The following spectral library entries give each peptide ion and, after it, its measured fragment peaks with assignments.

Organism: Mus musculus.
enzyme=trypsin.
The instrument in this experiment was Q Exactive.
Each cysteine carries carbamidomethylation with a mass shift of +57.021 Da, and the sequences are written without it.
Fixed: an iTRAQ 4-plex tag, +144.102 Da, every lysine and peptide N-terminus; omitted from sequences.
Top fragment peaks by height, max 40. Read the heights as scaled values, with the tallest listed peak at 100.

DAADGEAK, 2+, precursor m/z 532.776
145.109 81 tag ion
175.119 9
188.150 13
216.182 25
221.084 22
225.043 8
228.182 19
244.177 21
260.136 28 b1
289.097 8
291.215 100 y1
320.141 8
331.173 10 b2
362.252 55 y2
401.263 12
402.210 12 b3
402.247 21
404.207 17
417.304 9
419.273 15
432.186 13
433.289 21
504.273 7
516.291 9
517.236 25 b4
524.278 19
548.316 40 y4
644.349 21
646.312 13 y5-17
661.376 13
663.344 21 y5
734.380 10 y6
774.366 8
775.359 8
792.378 7
804.380 13
805.426 14
821.406 78
903.445 24
920.473 94
Confidence: very strong, 99%

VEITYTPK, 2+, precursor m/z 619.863
110.071 20
120.081 6
136.076 12 immonium Y
145.108 31 tag ion
145.114 6
163.118 9
175.119 5
207.124 4
216.182 6 a1
228.183 7
235.119 7
244.178 9 b1
246.156 5
259.152 4
265.118 4 internal-TY
291.144 7
291.215 57 y1
292.178 4
301.199 6
305.141 8
345.226 5 a2
373.221 26 b2
375.164 14
388.268 100 y2
390.283 6
438.284 10
445.290 4
458.309 4 a3
486.305 13 b3
489.316 10 y3
504.242 5
551.258 4
551.369 4
569.343 12 b4-18
587.351 5 b4
652.380 4 y4
732.405 4 b5-18
753.428 9 y5
1094.612 5
1095.587 6
Confidence: very strong, 99%

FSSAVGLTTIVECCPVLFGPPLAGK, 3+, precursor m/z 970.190
120.081 17 immonium F
133.043 16 immonium C(cam)
169.133 39 internal-PV-28
178.065 16
197.128 30 internal-PV
217.137 12
229.118 15 internal-VE
291.214 33 y1
310.212 13 internal-PVL
348.236 56 y2
357.158 23 internal-CPV
363.735 14 y6^2
371.137 13
419.273 54 y3
445.248 12
451.244 15
466.241 18 b3
486.767 37
495.772 29
509.283 13 a4
519.268 32 b4-18
532.357 13 y4
537.279 61 b4
538.801 13
552.315 26
629.410 56 y5
636.347 61 b5
693.369 98 b6
726.463 100 y6
783.485 93 y7
805.358 22
806.453 51 b7
889.490 22 b8-18
907.501 18 b8
930.553 43 y8
972.528 29
990.537 45 b9-18
1043.636 17 y9
1103.619 24 b10-18
1239.758 14 y11
Confidence: very strong, 99%

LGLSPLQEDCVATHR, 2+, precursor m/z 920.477
110.071 29 immonium H
145.108 50 tag ion
158.092 12 y1-17
175.119 92 y1
178.198 10
183.149 11
230.198 18 a1
252.145 19
258.193 33 b1
291.215 43
295.151 15 y2-17
312.178 18 y2
315.215 43 b2
354.091 25
396.199 13 y3-17
400.304 100 a3
413.225 9 y3
428.298 63 b3
454.278 37
484.263 20 y4
487.336 12 a4
497.321 68 b4-18
515.331 33 b4
528.326 15
583.273 15 internal-PLQED
599.363 17
726.336 14 y6-17
743.296 9
743.363 85 y6
858.389 20 y7
903.524 15
987.432 23 y8
1115.488 23 y9
1228.574 18 y10
1308.601 11 y11-17
1325.628 84 y11
1412.654 24 y12
1582.767 17 y14
1695.842 13
1696.856 17
Confidence: very strong, 99%

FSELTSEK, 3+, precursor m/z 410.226
102.055 9 immonium E
110.071 12
120.081 6 immonium F
140.071 6
145.108 33 tag ion
152.107 5
171.077 10 internal-TS-18
175.119 11
189.087 9 internal-TS
203.103 14
228.182 5
246.193 7
263.139 19
264.183 9 a1
264.649 7
272.136 5
277.145 5
291.215 100 y1
292.178 27 b1
305.140 18
361.199 10 b2-18
379.210 18 b2
388.231 6
402.247 30 y2-18
418.224 7
420.257 32 y2
462.247 6
478.241 5
480.258 31 a3
489.280 5 y3-18
490.242 14 b3-18
507.290 54 y3
508.253 97 b3
528.291 6
572.316 7
588.347 15
593.342 6 a4
608.340 9 y4
621.337 12 b4
704.375 5 b5-18
Confidence: very strong, 99%

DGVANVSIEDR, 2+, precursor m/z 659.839
145.108 20 tag ion
158.092 15 y1-17
175.119 100 y1
186.087 6 internal-AN
188.150 22
244.178 8
260.136 31 b1
273.119 10 y2-17
290.146 42 y2
291.215 16
317.158 27 b2
335.149 7
362.252 9
370.221 9
384.151 8
388.231 61 a3
402.162 7 y3-17
416.226 48 b3
419.188 6 y3
440.298 6
487.263 25 b4
532.272 6 y4
601.306 44 b5
619.305 23 y5
700.374 19 b6
718.373 15 y6
769.397 14 b7-18
787.408 10 b7
797.428 29
815.389 7 y7-17
832.417 27 y7
861.425 13
898.474 9
903.453 59 y8
1002.521 7 y9
1011.558 15
1059.543 55 y10
1110.625 13
1157.543 6
1174.568 63
Confidence: very strong, 99%